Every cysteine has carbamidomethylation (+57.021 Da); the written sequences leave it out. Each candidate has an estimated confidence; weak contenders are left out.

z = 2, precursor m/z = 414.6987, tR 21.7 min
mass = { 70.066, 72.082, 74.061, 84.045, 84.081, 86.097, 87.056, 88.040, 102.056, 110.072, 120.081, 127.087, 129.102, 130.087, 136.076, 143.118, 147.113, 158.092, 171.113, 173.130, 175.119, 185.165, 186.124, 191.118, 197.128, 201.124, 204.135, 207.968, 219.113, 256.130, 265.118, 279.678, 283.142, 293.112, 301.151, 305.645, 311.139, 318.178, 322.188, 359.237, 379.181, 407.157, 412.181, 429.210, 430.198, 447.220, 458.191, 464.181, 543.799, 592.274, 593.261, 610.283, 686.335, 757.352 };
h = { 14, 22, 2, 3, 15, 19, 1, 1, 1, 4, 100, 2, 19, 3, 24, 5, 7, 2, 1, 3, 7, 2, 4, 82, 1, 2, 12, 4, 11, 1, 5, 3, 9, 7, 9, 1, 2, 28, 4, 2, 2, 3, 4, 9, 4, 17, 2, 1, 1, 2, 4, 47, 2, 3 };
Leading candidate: AFYENGK - very high
Molecular formula: C38H53N9O12; Calculated monoisotopic mass: 827.3814 Da; Matched intensity: 80%; Bonds covered: 6 of 6; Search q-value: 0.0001; Measured neutral mass: 827.383 Da
Peak annotations:
84.045  imm. E-18
84.081  imm. K-17
87.056  imm. N
102.056  imm. E
120.081  imm. F
129.102  y1-18
130.087  y1-17
136.076  imm. Y
147.113  y1
186.124  y2-18
191.118  a2
204.135  y2
219.113  b2
265.118  int(YE-28)
283.142  int(FY-28)
293.112  int(YE)
301.151  y3-17
305.645  y5^2+
311.139  int(FY)
318.178  y3
379.181  y6^2+
407.157  int(YEN)
429.210  y4-18
430.198  y4-17
447.220  y4
464.181  int(YENG)
592.274  y5-18
593.261  y5-17
610.283  y5
757.352  y6

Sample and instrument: The sample under study is from Burkholderia sp. H5.7(2011). Recorded for this sample: strain: SRS-46; genome: SAMN08567954; material: cells; treatment: untreated (no uranium); dose: 0 µM uranium; time: 1 day; medium: 4 M medium with 0.04% yeast extract. Digestion protease: trypsin. Which instrument? Q Exactive.